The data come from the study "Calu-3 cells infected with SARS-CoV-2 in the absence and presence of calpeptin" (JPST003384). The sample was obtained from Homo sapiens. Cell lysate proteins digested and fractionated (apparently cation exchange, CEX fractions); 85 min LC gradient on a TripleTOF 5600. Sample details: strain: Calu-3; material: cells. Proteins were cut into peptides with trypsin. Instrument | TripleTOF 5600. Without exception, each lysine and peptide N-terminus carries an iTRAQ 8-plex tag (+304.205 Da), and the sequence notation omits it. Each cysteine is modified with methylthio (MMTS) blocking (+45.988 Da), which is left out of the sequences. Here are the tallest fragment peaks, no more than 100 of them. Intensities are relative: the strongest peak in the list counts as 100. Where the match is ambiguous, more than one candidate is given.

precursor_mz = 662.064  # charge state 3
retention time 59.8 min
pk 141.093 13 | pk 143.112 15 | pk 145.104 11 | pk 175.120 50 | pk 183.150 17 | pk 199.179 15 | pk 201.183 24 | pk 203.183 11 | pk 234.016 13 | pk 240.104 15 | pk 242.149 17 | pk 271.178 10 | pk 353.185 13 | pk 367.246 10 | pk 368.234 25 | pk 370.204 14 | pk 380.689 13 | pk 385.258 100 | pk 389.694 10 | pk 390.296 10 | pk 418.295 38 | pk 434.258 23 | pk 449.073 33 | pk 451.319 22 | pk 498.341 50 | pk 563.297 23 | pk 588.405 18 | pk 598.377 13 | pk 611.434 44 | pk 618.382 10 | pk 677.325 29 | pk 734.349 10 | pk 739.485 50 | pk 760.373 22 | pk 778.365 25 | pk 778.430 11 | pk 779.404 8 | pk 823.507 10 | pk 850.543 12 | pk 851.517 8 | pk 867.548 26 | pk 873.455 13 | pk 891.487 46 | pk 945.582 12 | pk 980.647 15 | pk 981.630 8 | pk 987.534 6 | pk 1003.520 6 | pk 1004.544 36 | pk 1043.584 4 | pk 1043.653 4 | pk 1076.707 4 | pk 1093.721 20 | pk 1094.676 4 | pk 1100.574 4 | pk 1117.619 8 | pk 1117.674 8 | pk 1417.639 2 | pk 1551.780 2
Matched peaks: 385.258 y3, 175.120 y1, 739.485 y6, 498.341 y4, 891.487 b5, 611.434 y5, 1004.544 b6, 867.548 y7, 368.234 y3-NH3, 434.258 b1, 563.297 b2, 760.373 b4-H2O, 1093.721 y9, 242.149 internal LQ, 980.647 y8, 873.455 b5-H2O, 271.178 y2-NH3, 367.246 y3-H2O, 987.534 b6-NH3, 1076.707 y9-NH3
What it could be:
#1 EENTIILQQLLPLR, 0.99
Modifications: only the fixed ones
Molecular formula: C82[13C]7H154N23[15N]O26
Theoretical neutral mass: 1983.1671 Da
Bonds covered: 10 of 13
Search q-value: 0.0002
Source protein: Neurolysin, mitochondrial (NLN, Q9BYT8)
Species: Homo sapiens